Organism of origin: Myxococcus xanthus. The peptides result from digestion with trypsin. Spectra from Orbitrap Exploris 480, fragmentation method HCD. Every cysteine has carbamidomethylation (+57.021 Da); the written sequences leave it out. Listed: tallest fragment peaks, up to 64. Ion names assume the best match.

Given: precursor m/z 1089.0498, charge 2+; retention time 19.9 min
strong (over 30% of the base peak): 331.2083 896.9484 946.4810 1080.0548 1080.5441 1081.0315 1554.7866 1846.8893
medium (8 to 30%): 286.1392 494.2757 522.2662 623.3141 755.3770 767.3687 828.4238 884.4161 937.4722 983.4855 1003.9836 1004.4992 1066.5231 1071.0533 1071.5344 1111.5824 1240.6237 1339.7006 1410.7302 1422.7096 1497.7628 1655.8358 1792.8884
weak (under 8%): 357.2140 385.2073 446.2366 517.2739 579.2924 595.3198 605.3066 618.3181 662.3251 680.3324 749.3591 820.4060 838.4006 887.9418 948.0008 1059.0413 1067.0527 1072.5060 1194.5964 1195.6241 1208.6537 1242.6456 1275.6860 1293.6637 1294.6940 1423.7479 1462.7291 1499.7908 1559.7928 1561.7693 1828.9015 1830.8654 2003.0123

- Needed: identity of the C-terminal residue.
  R = arginine.

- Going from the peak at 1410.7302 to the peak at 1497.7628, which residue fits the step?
  For a gap of 87.0326, the match is serine (S), with residue mass 87.0320.

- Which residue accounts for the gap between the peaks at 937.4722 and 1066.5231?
  gap=129.0509; residue=glutamate (E); residue mass=129.0426

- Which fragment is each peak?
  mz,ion
331.21,y3 +GVR
446.24,y4 +D
517.27,y5 +A
618.32,y6 +T
755.38,y7 +H
884.42,y8 +E
983.49,y9 +V
1111.58,y10 +K
1240.62,y11 +E
1339.70,y12 +V
1410.73,y13 +A
1497.76,y14 +S
1554.79,y15 +G
1655.84,y16 +T
828.42,y16^2
1792.89,y17 +H
896.95,y17^2
946.48,y18^2 +V
1003.98,y19^2 +D
286.14,b3 +GID
385.21,b4 +V
522.27,b5 +H
623.31,b6 +T
680.33,b7 +G
767.37,b8 +S
838.40,b9 +A
937.47,b10 +V
1066.52,b11 +E
1194.60,b12 +K
1293.66,b13 +V
1422.71,b14 +E
1559.79,b15 +H
1846.89,b18 +TAD
887.94,y17-H2O^2
605.31,b6-H2O
662.33,b7-H2O
749.36,b8-H2O
820.41,b9-H2O
1828.90,b18-H2O
357.21,a4
595.32,a6
1080.05,p-H2O^2
1080.54,p-NH3^2

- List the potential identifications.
  1. GIDVHTGSAVEKVEHTADGVR | 99%

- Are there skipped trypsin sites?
  After K12; 1 in total.

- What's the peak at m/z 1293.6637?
  The signal at m/z 1293.6637 corresponds to b13, namely the first 13 residues (GIDVHTGSAVEKV), charge 1+.

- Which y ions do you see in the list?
  y3, y4, y5, y6, y7, y8, y9, y10, y11, y12, y13, y14, y15, y16, y17, y18 and y19.